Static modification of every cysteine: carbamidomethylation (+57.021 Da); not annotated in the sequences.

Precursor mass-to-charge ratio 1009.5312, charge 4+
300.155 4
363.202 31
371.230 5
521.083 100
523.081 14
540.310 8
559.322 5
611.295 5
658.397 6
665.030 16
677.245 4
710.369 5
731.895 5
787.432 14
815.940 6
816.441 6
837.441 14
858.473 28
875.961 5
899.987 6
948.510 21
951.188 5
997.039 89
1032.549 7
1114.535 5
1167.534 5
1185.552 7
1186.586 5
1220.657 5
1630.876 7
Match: AVEVETVEQEAPPPAPVVEAPPPAPAPVAETKPAEPQAPK (confidence 90%)
PTMs: none
Formula: C182H288N44O59
Monoisotopic mass: 4034.0888 Da
Share of listed intensity explained: 57%
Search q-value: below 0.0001
Protein match: Uncharacterized protein (CCNA_03900, A0A0H3IA83)
Location: 76-115
Taxon: Caulobacter vibrioides
Observed mass: 4034.096 Da
Peak labels: 300.155 is b3, 363.202 is int(APPP), 540.310 is y5, 559.322 is int(PPPAPV), 611.295 is b6-H2O, 665.030 is y20^3, 710.369 is b7-H2O, 731.895 is y14^2, 815.940 is y16^2, 816.441 is y16^2 M+1, 837.441 is y8, 899.987 is y18^2, 948.510 is y19^2, 997.039 is y20^2, 1032.549 is y21^2, 1114.535 is b10, 1167.534 is b11-H2O, 1185.552 is b11, 1630.876 is y16

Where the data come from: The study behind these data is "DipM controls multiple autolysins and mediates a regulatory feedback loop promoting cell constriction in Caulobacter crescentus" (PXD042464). The sample was obtained from Caulobacter vibrioides. Sample details: strain: NA1000 derivative; material: cells; extract: anti-FLAG co-immunoprecipitation after formaldehyde crosslinking. The protease used was trypsin. Which instrument and fragmentation? Q Exactive Plus and HCD.